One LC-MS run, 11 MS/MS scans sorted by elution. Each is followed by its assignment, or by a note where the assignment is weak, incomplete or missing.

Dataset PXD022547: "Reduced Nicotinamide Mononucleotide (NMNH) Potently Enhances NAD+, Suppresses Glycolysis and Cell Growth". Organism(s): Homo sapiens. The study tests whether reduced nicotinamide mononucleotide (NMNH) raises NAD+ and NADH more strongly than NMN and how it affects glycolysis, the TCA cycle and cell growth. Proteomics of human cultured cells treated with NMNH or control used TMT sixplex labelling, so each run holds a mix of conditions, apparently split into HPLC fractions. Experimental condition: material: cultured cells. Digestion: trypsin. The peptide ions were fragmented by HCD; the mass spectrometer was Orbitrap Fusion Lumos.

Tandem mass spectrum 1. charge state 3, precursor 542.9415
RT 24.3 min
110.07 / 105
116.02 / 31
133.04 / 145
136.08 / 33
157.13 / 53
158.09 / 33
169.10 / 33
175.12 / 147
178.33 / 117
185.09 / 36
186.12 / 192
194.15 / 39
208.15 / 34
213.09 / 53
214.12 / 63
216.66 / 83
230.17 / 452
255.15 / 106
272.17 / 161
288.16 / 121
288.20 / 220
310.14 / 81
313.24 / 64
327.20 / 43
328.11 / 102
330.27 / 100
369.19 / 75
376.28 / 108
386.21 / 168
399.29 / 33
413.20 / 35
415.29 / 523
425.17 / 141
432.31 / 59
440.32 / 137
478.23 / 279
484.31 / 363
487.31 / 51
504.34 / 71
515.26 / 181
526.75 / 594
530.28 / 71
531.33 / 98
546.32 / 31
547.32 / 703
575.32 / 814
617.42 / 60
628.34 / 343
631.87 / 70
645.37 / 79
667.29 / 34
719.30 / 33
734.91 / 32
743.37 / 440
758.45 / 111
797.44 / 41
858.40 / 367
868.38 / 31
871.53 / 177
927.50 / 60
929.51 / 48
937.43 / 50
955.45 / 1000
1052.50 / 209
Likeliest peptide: K(tmt)GC(cam)PPDDIENPR, 95%
Modifications: a TMT 6/10/11-plex tag on K1 and carbamidomethylation on C3
Chemical formula: C65[13C]4H112N19[15N]O23S
Protein: Integrin beta-1 (ITGB1, P05556)
Position in protein: 73-84
Stretches of unproven order: K1-G2
Assignments:
955.45 y8
575.32 b3
547.32 a3
526.75 y9 2+
415.29 b2
230.17 intact tag
743.37 y6
858.40 y7
628.34 y5
478.23 y8 2+
1052.50 y9
515.26 y4
386.21 y3
272.17 y2
175.12 y1
133.04 C(cam) immonium
425.17 internal PPDD
288.16 b3 2+
255.15 y2-NH3
328.11 internal PDD
330.27 a1
310.14 internal PPD
369.19 y3-NH3
213.09 internal PD
937.43 y8-H2O
185.09 internal PD-CO
208.15 b2 2+
158.09 y1-NH3

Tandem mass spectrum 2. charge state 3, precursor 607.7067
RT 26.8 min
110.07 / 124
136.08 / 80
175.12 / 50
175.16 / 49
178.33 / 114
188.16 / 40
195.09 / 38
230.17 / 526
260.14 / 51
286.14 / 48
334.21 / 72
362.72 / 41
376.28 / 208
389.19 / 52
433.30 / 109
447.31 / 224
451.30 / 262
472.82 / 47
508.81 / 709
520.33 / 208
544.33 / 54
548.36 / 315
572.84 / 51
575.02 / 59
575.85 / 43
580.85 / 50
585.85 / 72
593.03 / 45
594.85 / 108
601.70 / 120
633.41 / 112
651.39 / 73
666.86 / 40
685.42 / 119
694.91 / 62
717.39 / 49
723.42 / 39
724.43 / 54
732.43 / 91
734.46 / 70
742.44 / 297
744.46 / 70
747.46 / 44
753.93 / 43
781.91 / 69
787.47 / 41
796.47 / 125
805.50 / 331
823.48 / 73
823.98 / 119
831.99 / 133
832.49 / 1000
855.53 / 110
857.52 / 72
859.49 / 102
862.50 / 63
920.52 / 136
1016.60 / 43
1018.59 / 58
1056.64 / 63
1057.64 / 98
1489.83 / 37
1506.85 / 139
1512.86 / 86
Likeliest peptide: (tmt)-KAK(tmt)DDATLSGK(tmt), 95%
Modifications: a TMT 6/10/11-plex tag on the N-terminus, a TMT 6/10/11-plex tag on K3 and a TMT 6/10/11-plex tag on K11
Chemical formula: C71[13C]12H144N17[15N]3O24
Protein: 28 kDa heat- and acid-stable phosphoprotein (PDAP1, Q13442)
Position in protein: 162-172
Stretches of unproven order: A2-D4
Assignments:
508.81 b5 2+
230.17 intact tag
805.50 y6
451.30 b4 2+
376.28 y1
520.33 y3
920.52 y7
601.70 precursor-H2O 3+
633.41 y4
433.30 y2
594.85 b7 2+
732.43 y10 2+
651.39 b8 2+
585.85 b7-H2O 2+
734.46 y5
694.91 b9 2+
544.33 b6 2+
723.42 b10 2+

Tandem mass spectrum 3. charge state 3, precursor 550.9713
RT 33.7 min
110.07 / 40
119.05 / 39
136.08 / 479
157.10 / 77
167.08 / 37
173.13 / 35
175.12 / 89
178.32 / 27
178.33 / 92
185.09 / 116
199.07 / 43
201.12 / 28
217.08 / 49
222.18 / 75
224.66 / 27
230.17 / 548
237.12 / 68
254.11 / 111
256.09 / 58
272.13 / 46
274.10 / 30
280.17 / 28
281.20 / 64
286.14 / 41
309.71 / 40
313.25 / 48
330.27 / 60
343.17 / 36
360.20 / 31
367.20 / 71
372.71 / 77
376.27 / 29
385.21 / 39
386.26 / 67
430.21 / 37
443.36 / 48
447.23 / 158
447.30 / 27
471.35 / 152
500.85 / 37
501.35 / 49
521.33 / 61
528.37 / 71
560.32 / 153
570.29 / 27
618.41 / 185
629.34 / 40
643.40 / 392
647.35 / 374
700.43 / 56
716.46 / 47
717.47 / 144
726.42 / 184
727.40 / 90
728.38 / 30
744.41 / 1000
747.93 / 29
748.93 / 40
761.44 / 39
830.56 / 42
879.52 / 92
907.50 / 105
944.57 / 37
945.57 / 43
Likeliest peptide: K(tmt)LGDTYPSISNAR, 99%
Modifications: a TMT 6/10/11-plex tag on K1
Chemical formula: C69[13C]4H120N19[15N]O23
Protein: Aminopeptidase B (RNPEP, Q9H4A4)
Position in protein: 555-567
Stretches of unproven order: K1-L2, T5-Y6, N11-A12
Assignments:
744.41 y7
230.17 intact tag
136.08 Y immonium
643.40 b4
647.35 y6
447.23 y4
560.32 y5
471.35 b2
185.09 internal PS
175.12 y1
372.71 y7 2+
157.10 internal PS-CO
528.37 b3
330.27 a1
256.09 internal GDT-H2O
217.08 internal DT
443.36 a2
199.07 internal DT-H2O
286.14 internal LGD
629.34 y6-H2O
385.21 internal PSIS
167.08 internal PS-H2O
430.21 y4-NH3
343.17 y3-NH3
173.13 internal SI-CO
360.20 y3
274.10 internal GDT
201.12 internal SI
570.29 internal PSISNA

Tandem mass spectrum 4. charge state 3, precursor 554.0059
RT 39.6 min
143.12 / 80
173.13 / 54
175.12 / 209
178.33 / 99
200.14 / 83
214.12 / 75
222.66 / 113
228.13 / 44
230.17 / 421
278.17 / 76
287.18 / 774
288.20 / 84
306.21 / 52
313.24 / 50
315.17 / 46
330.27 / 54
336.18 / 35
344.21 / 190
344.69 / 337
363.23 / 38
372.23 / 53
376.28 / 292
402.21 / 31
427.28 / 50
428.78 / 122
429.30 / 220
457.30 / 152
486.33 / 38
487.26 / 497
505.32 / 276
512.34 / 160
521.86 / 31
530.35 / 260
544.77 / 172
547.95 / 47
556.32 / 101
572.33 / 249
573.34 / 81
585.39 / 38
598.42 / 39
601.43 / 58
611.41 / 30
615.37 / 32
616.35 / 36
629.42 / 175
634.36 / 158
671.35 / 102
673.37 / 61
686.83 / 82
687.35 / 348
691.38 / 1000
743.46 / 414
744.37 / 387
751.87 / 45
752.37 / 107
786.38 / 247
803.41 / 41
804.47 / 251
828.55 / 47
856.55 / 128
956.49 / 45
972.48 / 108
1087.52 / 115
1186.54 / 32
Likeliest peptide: K(tmt)ATVNLLGEEK(tmt), 99%
Modifications: a TMT 6/10/11-plex tag on K1 and a TMT 6/10/11-plex tag on K11
Chemical formula: C68[13C]8H132N16[15N]2O22
Protein: Receptor expression-enhancing protein 5 (REEP5, Q00765)
Position in protein: 176-186
Stretches of unproven order: K1-A2
Assignments:
691.38 y4
230.17 intact tag
743.46 b5
376.28 y1
505.32 y2
530.35 b3
804.47 y5
429.30 b2
629.42 b4
512.34 b3-H2O
634.36 y3
856.55 b6
428.78 b6 2+
673.37 y4-H2O
601.43 a4
330.27 a1
372.23 b5 2+
306.21 b4-H2O 2+
828.55 a6
315.17 internal TVN
363.23 b5-H2O 2+
616.35 y9 2+
611.41 b4-H2O

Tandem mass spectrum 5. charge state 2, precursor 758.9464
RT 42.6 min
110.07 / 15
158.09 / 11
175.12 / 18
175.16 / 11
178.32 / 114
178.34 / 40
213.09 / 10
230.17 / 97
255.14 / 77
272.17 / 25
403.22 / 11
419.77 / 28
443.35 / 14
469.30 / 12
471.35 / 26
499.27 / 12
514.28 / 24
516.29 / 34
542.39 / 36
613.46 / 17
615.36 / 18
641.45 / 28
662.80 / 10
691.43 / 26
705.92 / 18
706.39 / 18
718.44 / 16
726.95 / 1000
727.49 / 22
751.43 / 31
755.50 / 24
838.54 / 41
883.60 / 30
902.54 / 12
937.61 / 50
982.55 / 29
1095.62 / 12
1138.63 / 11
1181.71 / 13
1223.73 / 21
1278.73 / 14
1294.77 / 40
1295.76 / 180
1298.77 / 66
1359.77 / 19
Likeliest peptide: K(tmt)LAVNM(ox)VPFPR, 45%; (tmt)-KLAVNM(ox)VPFPR, 40%
The peaks do not settle the modification site.
Assignments (first sequence):
726.95 precursor-CH4SO 2+
230.17 intact tag
255.14 y2-NH3
937.61 b7-CH4SO
838.54 b6-CH4SO
542.39 b3
516.29 y4
982.55 y9-CH4SO
641.45 b4
471.35 b2
272.17 y2
755.50 b5
615.36 y5
175.12 y1
613.46 a4
443.35 a2
902.54 b6
1095.62 y10-CH4SO
499.27 y4-NH3
158.09 y1-NH3

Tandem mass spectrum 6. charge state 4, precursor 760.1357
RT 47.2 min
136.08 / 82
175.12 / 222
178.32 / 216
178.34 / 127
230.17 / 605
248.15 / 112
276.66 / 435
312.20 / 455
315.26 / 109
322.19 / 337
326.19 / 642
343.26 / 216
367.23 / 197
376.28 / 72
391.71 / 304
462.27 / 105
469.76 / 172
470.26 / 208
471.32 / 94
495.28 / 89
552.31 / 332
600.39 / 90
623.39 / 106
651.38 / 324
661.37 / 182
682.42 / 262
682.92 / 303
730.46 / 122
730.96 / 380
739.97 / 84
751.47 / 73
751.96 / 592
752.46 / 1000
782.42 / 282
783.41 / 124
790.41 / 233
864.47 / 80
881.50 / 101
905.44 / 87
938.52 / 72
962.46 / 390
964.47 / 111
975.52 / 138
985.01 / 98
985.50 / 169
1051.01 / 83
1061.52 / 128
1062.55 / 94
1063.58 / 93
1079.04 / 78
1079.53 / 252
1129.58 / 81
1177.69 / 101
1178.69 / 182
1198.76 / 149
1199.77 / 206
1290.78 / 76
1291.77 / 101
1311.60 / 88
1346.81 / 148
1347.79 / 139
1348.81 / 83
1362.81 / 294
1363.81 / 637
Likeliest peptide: (tmt)-HQGVMVGMGQK(tmt)DSYVGDEAQSK(lac)R, 75%
Assignments:
326.19 b4 2+
230.17 intact tag
276.66 b3 2+
962.46 y8
552.31 b3
651.38 b4
391.71 b5 2+
782.42 b5
790.41 y6
175.12 y1
367.23 b1
661.37 y5
469.76 b7 2+
1061.52 y9
248.15 b2 2+
623.39 a4
462.27 y3
881.50 b6
985.01 y15 2+
495.28 b2
1311.60 y11
905.44 y7
136.08 Y immonium
864.47 b6-NH3
1079.04 y17 2+
938.52 b7

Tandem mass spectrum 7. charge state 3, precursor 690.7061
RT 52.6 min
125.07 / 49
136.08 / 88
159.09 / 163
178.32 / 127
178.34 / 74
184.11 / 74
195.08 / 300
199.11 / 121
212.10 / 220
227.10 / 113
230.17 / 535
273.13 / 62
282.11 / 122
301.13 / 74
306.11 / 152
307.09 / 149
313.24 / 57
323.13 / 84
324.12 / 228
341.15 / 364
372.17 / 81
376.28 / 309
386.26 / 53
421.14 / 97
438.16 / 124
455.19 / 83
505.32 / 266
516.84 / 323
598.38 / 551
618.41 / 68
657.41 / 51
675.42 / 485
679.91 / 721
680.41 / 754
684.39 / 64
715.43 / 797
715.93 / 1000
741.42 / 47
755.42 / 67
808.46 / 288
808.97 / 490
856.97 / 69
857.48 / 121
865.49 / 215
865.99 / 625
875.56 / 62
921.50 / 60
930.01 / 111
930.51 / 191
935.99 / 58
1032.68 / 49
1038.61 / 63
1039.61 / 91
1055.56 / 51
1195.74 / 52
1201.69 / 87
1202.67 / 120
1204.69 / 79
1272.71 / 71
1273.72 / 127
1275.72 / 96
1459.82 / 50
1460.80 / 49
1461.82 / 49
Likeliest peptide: NPENWAYYK(tmt)GLEK(tmt), 99%
Modifications: a TMT 6/10/11-plex tag on K9 and a TMT 6/10/11-plex tag on K13
Chemical formula: C91[13C]8H146N20[15N]2O26
Protein: N-alpha-acetyltransferase 15, NatA auxiliary subunit (NAA15, Q9BXJ9)
Position in protein: 254-266
Stretches of unproven order: N1-P2
Assignments:
715.93 y8 2+ isotope
715.43 y8 2+
680.41 y7 2+ isotope
679.91 y7 2+
598.38 y6 2+
230.17 intact tag
808.97 y9 2+ isotope
675.42 y4
341.15 b3
516.84 y5 2+
376.28 y1
195.08 b2-NH3
808.46 y9 2+
505.32 y2
324.12 b3-NH3
212.10 b2
865.49 y10 2+
930.51 y11 2+ isotope
159.09 W immonium
438.16 b4-NH3
857.48 y10-NH3 2+ isotope
199.11 internal PE-CO
227.10 internal PE
930.01 y11 2+
136.08 Y immonium
323.13 b3-H2O
455.19 b4
372.17 internal NWA
301.13 internal NW
184.11 a2
856.97 y10-NH3 2+
618.41 y3
684.39 internal YYK(tmt)
273.13 internal NW-CO
921.50 y11-NH3 2+
1195.74 y6
657.41 y4-H2O
1032.68 y5
741.42 internal YYK(tmt)G

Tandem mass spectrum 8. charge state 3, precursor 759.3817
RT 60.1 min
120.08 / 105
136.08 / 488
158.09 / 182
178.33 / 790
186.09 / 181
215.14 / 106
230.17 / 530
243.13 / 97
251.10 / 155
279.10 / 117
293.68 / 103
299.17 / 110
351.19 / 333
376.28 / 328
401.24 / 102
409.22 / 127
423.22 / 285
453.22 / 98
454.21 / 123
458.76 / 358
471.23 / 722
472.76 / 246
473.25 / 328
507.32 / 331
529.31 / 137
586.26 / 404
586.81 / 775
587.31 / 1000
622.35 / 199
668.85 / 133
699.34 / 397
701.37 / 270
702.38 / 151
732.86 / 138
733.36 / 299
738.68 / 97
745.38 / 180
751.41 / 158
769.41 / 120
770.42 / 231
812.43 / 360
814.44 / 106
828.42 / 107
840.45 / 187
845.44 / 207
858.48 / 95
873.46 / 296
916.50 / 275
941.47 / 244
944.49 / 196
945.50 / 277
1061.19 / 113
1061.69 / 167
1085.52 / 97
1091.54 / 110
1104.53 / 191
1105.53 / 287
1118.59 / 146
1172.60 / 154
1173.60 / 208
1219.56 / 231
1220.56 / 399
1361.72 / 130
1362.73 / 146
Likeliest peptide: (tmt)-RAEDGSVIDYELIDQD(-h2o)AR, 85%
Modifications: a TMT 6/10/11-plex tag on the N-terminus and dehydration on D16
Chemical formula: C94[13C]4H155N26[15N]O35
Protein: Annexin A2 (ANXA2, P07355)
Position in protein: 179-196
Stretches of unproven order: R1-E3, G5-S6, Q15-R18
Assignments:
587.31 b9 2+ isotope
586.81 b9 2+
471.23 y4
230.17 intact tag
136.08 Y immonium
586.26 y5
699.34 y6
812.43 y7
351.19 b4 2+
423.22 b6 2+
916.50 a7
701.37 b4
472.76 b7 2+
941.47 y8
1219.56 y10
1173.60 b9 isotope
845.44 b6
944.49 b7
1104.53 y9
158.09 y1-NH3
1172.60 b9
732.86 b11 2+
454.21 y4-NH3
828.42 b6-NH3
293.68 b3 2+
453.22 y4-H2O

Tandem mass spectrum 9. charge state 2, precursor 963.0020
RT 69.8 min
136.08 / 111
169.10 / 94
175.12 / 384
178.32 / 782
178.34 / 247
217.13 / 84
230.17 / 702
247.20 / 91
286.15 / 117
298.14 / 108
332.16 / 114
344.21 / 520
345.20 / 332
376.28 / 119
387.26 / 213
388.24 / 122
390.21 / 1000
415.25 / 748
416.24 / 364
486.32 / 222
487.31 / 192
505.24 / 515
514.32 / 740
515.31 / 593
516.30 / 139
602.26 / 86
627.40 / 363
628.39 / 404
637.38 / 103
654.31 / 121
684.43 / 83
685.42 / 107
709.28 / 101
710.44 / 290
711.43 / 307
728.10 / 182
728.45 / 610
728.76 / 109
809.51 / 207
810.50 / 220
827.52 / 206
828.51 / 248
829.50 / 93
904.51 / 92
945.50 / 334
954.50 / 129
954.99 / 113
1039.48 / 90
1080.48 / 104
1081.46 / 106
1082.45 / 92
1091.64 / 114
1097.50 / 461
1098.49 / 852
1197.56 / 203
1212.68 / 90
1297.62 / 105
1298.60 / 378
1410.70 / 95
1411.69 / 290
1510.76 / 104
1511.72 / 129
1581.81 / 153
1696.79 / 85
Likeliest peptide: (tmt)-NAVITVPAYFN(deam)DSQR, 95%
Modifications: a TMT 6/10/11-plex tag on the N-terminus and deamidation on N11
Chemical formula: C83[13C]4H134N21[15N]O27
Stretches of unproven order: P7-N11, S13-Q14
Assignments:
390.21 y3
1098.49 y9
415.25 b2
514.32 b3
230.17 intact tag
728.45 b5
344.21 b1
505.24 y4
175.12 y1
1298.60 y11
627.40 b4
711.43 b5-NH3
1411.69 y12
710.44 b5-H2O
486.32 a3
810.50 b6-NH3
387.26 a2
809.51 b6-H2O
827.52 b6
1197.56 y10
286.15 y2-NH3
332.16 internal PAY
136.08 Y immonium
1081.46 y9-NH3
1080.48 y9-H2O
1510.76 y13
709.28 internal PAYFN(deam)D
169.10 internal PA
602.26 y5-H2O

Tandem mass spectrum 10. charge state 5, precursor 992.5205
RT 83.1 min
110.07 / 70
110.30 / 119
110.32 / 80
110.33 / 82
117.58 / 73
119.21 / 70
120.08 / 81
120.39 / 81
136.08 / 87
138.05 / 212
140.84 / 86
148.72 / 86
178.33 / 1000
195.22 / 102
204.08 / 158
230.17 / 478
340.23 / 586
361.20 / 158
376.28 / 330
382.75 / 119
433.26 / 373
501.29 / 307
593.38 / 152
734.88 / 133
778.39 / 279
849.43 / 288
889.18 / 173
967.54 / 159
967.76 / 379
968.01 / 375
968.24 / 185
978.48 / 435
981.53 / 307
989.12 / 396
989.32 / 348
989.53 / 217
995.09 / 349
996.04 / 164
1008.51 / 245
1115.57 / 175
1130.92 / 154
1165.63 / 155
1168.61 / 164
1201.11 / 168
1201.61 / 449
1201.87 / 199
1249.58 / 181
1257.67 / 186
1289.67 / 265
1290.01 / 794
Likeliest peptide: (tmt)-GVDYNAEIPFEK(tmt)K(tmt)PALGFYDTSEENYQALDADFRK(tmt) with an M+1 precursor, 90%
Modifications: a TMT 6/10/11-plex tag on the N-terminus, a TMT 6/10/11-plex tag on K12, a TMT 6/10/11-plex tag on K13 and a TMT 6/10/11-plex tag on K35
Chemical formula: C215[13C]16H346N48[15N]4O68
Protein: Cell division cycle 5-like protein (CDC5L, Q99459)
Position in protein: 207-241
Stretches of unproven order: G1-D3, Y4-N5, P9-L16, G17-D20, T21-D30, A31-D32, F33-R34
Assignments:
1290.01 y27 3+ isotope
340.23 y3 2+
230.17 intact tag
978.48 b7
433.26 y5 2+
376.28 y1
501.29 b3
981.53 b20 3+
849.43 b6
778.39 b5
1289.67 y27 3+
1008.51 y15 2+
1249.58 y19 2+
136.08 Y immonium
120.08 F immonium

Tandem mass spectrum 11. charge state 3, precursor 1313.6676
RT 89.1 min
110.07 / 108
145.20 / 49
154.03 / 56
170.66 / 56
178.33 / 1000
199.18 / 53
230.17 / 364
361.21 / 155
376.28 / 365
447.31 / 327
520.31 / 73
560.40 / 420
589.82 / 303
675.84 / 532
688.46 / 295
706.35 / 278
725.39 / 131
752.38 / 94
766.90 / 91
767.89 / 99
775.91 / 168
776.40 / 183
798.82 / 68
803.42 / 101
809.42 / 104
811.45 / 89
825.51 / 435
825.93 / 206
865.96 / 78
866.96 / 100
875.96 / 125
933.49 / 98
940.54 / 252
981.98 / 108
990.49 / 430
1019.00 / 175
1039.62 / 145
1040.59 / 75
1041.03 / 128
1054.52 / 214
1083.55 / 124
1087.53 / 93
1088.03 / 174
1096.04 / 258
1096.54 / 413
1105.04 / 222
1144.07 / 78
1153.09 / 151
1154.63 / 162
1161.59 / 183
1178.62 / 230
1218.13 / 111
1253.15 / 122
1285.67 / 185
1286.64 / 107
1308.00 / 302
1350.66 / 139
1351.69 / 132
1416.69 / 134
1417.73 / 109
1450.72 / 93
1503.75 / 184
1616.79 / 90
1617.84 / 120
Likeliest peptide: (tmt)-MMVDK(tmt)DGDVTVTNDGATILSMMDVDHQIAK(tmt) with an M+1 precursor, 99%
Modifications: a TMT 6/10/11-plex tag on the N-terminus, a TMT 6/10/11-plex tag on K5 and a TMT 6/10/11-plex tag on K30
Chemical formula: C158[13C]12H284N39[15N]3O55S4
Protein: T-complex protein 1 subunit epsilon (CCT5, P48643)
Position in protein: 60-89
Stretches of unproven order: M2-D4, K5-D6, G7-D8, V11-T12, N13-D14
Assignments:
675.84 b8 2+
825.51 y5
990.49 b14 2+
560.40 y3
1096.54 b17-NH3 2+
376.28 y1
230.17 intact tag
447.31 y2
589.82 b6 2+
688.46 y4
706.35 b4
1096.04 b17-H2O 2+
940.54 y6
1178.62 b6
1105.04 b17 2+
1054.52 b16 2+
1285.67 y9
1503.75 y11
1161.59 b18 2+
1019.00 b15 2+
775.91 b10 2+
1154.63 y8
361.21 b1
1153.09 b18-NH3 2+
1039.62 y7
1350.66 b8
1416.69 y10
725.39 b9 2+
875.96 b12 2+
1253.15 b20-NH3 2+
1218.13 b19 2+
110.07 H immonium
981.98 b14-NH3 2+
866.96 b12-H2O 2+
752.38 y11 2+
766.90 b10-H2O 2+
1616.79 b26-H2O 2+
520.31 y7 2+